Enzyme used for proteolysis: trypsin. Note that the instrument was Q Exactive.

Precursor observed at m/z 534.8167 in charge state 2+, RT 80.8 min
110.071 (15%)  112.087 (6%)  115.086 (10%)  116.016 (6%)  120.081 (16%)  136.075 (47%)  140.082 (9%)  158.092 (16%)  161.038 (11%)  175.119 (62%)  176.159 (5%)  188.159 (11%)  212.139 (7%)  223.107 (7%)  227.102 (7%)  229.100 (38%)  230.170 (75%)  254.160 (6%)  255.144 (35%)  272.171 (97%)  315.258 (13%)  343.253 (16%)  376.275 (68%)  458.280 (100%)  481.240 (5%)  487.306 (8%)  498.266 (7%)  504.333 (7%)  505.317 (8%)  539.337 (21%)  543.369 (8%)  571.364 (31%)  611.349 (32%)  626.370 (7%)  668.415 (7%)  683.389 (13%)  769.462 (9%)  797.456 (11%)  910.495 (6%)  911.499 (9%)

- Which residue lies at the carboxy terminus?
  Residue: arginine (R).

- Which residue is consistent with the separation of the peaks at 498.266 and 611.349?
  The gap comes to 113.083. The residue that fits is leucine or isoleucine (L/I), residue mass 113.084.

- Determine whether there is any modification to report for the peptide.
  Yes. Modification(s): a TMT 6/10/11-plex tag on the N-terminus.

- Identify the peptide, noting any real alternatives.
  (tmt)-LDIPEPR (confidence 0.85); else (tmt)-IDIPEPR (confidence 0.10)

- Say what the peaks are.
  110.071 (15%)[?]  112.087 (6%)[immonium R-NH3]  115.086 (10%)[?]  116.016 (6%)[?]  120.081 (16%)[?]  136.075 (47%)[?]  140.082 (9%)[?]  158.092 (16%)[y1-NH3]  161.038 (11%)[?]  175.119 (62%)[y1]  176.159 (5%)[?]  188.159 (11%)[?]  212.139 (7%)[?]  223.107 (7%)[?]  227.102 (7%)[PE internal]  229.100 (38%)[?]  230.170 (75%)[tag ion]  254.160 (6%)[y2-H2O]  255.144 (35%)[y2-NH3]  272.171 (97%)[y2]  315.258 (13%)[a1]  343.253 (16%)[b1]  376.275 (68%)[?]  458.280 (100%)[b2]  481.240 (5%)[y4-NH3]  487.306 (8%)[?]  498.266 (7%)[y4]  504.333 (7%)[?]  505.317 (8%)[?]  539.337 (21%)[?]  543.369 (8%)[a3]  571.364 (31%)[b3]  611.349 (32%)[y5]  626.370 (7%)[?]  668.415 (7%)[b4]  683.389 (13%)[?]  769.462 (9%)[a5]  797.456 (11%)[b5]  910.495 (6%)[?]  911.499 (9%)[?]

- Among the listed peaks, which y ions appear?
  y1, y2, y4 and y5.

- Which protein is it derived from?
  Plexin-B2 (PLXNB2, O15031), residues 1302 to 1308; it is shared, with other genes numbering 3.

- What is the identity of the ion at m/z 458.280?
  m/z 458.280 = b2; the first 2 residues (LD), charge 1+.

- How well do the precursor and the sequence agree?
  m/z (calc) = 534.8162; error = +1.0 ppm.